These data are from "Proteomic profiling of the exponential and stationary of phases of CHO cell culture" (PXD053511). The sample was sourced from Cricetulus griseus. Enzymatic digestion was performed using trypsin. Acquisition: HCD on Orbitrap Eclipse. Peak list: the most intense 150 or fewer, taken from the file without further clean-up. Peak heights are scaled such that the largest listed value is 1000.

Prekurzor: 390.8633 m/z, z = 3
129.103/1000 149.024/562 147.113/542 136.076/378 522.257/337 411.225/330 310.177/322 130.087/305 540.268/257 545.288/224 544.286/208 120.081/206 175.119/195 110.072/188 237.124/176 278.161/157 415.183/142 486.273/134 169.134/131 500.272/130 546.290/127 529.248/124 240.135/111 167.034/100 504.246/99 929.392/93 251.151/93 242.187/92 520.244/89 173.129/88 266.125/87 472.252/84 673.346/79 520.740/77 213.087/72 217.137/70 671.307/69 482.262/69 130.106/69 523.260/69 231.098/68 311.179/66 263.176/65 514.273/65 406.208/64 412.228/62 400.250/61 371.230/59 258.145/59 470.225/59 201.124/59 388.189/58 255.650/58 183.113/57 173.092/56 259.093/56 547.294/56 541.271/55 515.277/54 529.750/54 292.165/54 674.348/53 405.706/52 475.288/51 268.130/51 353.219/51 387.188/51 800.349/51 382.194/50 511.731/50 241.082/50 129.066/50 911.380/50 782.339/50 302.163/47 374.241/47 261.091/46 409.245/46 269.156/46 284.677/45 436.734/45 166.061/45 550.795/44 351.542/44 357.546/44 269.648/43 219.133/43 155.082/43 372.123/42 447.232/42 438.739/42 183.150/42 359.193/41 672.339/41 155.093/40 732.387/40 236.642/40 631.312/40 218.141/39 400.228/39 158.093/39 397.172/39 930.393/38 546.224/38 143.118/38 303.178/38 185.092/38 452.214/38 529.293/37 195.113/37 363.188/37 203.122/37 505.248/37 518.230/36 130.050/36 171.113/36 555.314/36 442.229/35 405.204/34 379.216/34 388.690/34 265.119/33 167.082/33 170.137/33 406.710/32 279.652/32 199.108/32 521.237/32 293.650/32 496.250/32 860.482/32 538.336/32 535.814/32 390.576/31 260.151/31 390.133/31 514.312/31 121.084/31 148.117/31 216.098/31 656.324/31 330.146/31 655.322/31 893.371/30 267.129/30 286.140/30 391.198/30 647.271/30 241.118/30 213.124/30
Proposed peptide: LKEEMETYK (99%)
Modifications: none
Formula: C51H83N11O18S
Bonds covered: 8 of 8
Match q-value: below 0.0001
Observed mass: 1169.568 Da
Ions assigned:
y1-H2O 129.103
y1-NH3 130.087
y1-H2O iso1 130.106
immonium Y 136.076
y1 147.113
y1 iso1 148.117
b2 242.187
y2-H2O 292.165
y2 310.177
y2 iso1 311.179
b3-H2O 353.219
b3 371.230
internal EEM-H2O 372.123
internal KEE 387.188
internal EEM 390.133
y3 411.225
y3 iso1 412.228
b4-H2O 482.262
b4 500.272
internal KEEM 518.230
y8-H2O++ 520.244
y4-H2O 522.257
y4-H2O iso1 523.260
y8++ 529.248
y8++ iso1 529.750
y4 540.268
y4 iso1 541.271
b5 631.312
y5 671.307
y6-H2O 782.339
y6 800.349
y7-H2O 911.380
y7 929.392
y7 iso1 930.393
Likely co-fragmented peptide: IMIHQPSGGAR, 3+, precursor 389.54. Ions: y1 175.119, y3 303.178, y5 447.232, y6 544.286, y7 672.339